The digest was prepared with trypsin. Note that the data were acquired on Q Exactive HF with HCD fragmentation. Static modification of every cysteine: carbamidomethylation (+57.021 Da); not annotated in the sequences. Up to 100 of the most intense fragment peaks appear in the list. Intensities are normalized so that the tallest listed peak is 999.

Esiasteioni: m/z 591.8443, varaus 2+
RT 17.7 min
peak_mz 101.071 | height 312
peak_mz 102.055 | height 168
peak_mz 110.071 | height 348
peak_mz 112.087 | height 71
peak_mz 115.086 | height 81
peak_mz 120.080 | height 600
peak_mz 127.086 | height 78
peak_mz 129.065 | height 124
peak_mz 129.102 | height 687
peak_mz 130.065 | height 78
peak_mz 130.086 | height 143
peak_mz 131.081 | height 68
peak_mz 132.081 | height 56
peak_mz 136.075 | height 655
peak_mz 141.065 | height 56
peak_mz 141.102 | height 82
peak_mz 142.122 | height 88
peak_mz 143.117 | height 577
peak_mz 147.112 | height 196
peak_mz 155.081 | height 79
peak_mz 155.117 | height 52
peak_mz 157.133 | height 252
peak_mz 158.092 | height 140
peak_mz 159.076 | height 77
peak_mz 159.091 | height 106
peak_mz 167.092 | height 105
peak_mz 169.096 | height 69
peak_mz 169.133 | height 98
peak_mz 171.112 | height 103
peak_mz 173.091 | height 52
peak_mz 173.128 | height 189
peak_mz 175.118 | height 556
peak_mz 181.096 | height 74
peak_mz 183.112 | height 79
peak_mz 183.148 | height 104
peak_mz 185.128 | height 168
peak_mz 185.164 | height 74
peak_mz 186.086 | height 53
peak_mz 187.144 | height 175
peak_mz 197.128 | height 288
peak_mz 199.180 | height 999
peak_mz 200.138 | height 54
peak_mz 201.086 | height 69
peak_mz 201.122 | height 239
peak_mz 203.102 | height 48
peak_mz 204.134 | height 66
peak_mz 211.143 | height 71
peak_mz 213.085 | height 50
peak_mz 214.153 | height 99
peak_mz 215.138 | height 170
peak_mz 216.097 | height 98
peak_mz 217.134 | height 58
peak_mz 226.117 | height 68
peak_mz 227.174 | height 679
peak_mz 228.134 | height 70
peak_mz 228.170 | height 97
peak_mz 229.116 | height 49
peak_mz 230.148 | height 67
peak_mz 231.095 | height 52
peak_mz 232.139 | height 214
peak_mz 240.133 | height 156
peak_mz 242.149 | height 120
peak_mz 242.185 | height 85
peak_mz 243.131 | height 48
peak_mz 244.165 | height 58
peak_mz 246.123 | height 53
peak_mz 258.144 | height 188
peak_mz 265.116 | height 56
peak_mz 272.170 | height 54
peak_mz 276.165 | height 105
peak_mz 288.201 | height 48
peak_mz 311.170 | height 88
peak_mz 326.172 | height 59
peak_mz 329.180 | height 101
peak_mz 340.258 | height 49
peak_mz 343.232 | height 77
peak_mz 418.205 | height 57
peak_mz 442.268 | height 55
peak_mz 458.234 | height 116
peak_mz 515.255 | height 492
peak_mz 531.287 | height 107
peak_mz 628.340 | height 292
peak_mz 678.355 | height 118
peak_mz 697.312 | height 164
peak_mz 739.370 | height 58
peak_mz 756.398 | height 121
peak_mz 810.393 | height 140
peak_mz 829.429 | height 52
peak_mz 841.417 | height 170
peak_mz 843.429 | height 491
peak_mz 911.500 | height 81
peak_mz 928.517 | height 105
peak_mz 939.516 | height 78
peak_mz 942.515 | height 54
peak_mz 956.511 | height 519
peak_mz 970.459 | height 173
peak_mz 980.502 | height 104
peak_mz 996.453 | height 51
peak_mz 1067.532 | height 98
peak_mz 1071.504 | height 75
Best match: LILSQLGPEGR
How sure: 99%
Other candidates: none in contention
Precursor error: -2.3 ppm
Share of listed intensity explained: 35%
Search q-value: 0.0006
Observed mass: 1181.674 Da
Residues the ladder does not order: P8-E9
Assigned peaks: immonium Q 101.071, immonium E 102.055, immonium R-NH3 112.087, y1-NH3 158.092, y1 175.118, a2 199.180, b2 227.174, y2 232.139, int. LSQ-H2O 311.170, int. LSQ 329.180, b3 340.258, y4 458.234, y5 515.255, y6 628.340, y7-NH3 739.370, y7 756.398, y8 843.429, y9 956.511